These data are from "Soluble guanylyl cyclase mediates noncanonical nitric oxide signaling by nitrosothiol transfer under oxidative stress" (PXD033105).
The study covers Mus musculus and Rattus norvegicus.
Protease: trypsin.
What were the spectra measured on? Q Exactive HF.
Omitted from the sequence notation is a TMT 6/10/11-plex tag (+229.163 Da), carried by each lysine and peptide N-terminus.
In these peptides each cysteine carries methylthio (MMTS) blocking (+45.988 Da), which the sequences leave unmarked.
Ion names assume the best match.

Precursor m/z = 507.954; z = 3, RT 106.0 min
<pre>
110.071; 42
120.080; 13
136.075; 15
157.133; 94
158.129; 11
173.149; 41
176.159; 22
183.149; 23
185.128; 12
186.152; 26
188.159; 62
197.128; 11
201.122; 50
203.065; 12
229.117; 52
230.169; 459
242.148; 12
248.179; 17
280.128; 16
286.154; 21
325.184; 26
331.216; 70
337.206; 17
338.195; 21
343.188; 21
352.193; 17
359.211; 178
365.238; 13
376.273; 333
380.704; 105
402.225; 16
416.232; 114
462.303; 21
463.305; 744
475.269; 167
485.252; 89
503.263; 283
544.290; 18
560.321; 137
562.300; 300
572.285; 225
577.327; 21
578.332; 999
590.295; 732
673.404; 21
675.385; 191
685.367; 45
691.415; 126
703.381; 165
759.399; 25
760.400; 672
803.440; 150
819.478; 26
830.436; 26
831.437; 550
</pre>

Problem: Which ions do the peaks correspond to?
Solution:
| m/z | ion |
|---|---|
| 376.273 | y1 |
| 463.305 | y2 |
| 578.332 | y3 |
| 691.415 | y4 |
| 819.478 | y6 |
| 359.211 | b1 |
| 416.232 | b2 |
| 503.263 | b3 |
| 590.295 | b4 |
| 703.381 | b5 |
| 760.400 | b6 |
| 831.437 | b7 |
| 560.321 | y3-H2O |
| 673.404 | y4-H2O |
| 337.206 | y4-H2O^2+ |
| 485.252 | b3-H2O |
| 572.285 | b4-H2O |
| 685.367 | b5-H2O |
| 331.216 | a1 |
| 475.269 | a3 |
| 562.300 | a4 |
| 675.385 | a5 |
| 803.440 | a7 |
| 157.133 | internal-AI-CO |
| 185.128 | internal-AI |
| 201.122 | internal-SI |
| 203.065 | internal-DS |
| 229.117 | internal-ID |
| 242.148 | internal-IGA |
| 230.169 | tag ion |

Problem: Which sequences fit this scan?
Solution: EGSSIGAIDSK
Probability correct: 0.99